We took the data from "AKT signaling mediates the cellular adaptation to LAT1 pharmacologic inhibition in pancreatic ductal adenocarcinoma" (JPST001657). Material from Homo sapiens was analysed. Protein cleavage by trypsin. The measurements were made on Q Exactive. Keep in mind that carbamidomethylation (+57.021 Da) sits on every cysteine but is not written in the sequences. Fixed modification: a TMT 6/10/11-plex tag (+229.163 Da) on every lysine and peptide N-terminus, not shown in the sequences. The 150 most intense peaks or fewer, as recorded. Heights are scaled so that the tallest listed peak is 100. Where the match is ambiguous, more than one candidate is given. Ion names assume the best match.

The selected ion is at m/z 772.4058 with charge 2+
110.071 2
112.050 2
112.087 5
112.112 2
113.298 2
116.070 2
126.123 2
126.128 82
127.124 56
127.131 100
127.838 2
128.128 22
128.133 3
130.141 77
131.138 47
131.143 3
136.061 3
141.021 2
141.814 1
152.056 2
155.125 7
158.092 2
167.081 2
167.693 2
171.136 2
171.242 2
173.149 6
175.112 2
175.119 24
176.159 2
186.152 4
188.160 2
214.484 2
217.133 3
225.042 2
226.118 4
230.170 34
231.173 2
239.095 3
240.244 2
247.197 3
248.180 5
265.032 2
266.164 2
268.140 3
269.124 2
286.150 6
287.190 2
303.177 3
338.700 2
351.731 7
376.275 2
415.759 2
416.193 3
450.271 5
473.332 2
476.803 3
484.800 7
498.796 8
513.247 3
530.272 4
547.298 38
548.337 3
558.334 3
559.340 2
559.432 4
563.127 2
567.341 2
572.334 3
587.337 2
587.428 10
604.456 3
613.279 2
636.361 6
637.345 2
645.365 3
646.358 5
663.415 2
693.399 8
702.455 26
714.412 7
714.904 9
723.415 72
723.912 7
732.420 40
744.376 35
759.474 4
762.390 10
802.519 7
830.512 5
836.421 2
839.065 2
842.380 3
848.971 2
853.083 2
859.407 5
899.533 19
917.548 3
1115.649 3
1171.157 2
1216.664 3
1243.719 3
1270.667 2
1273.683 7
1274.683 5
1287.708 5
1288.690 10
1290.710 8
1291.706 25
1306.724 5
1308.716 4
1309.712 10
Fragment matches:
175.119 y1 +R
303.177 y2 +Q
547.298 y4 +PF
587.428 b1 +K
702.455 b2 +D
759.474 b3 +G
830.512 b4 +A
415.759 b4 2+
158.092 y1-NH3
286.150 y2-NH3
530.272 y4-NH3
744.376 y7-H3PO4
859.407 y8-H3PO4
899.533 b5-H3PO4
450.271 b5-H3PO4 2+
498.796 b6-H3PO4 2+
572.334 b7-H3PO4 2+
636.361 b8-H3PO4 2+
559.432 a1
802.519 a4
723.415 parent-H3PO4 2+
112.087 imm(R-NH3)
230.170 intact tag
126.123 reporter ion
126.128 reporter ion
127.124 reporter ion
127.131 reporter ion
128.128 reporter ion
128.133 reporter ion
130.141 reporter ion
131.138 reporter ion
131.143 reporter ion
231.173 intact tag isotope
723.912 parent-H3PO4 2+ isotope
Ranked matches:
1. KDGAS[Phospho]PFQR [0.99]
PTMs: phosphorylation on S5
Monoisotopic mass: 1542.7961 Da
Precursor error: +0.6 ppm
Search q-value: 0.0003
Precursor neutral mass: 1542.797 Da
Order not shown by the fragments: P6-F7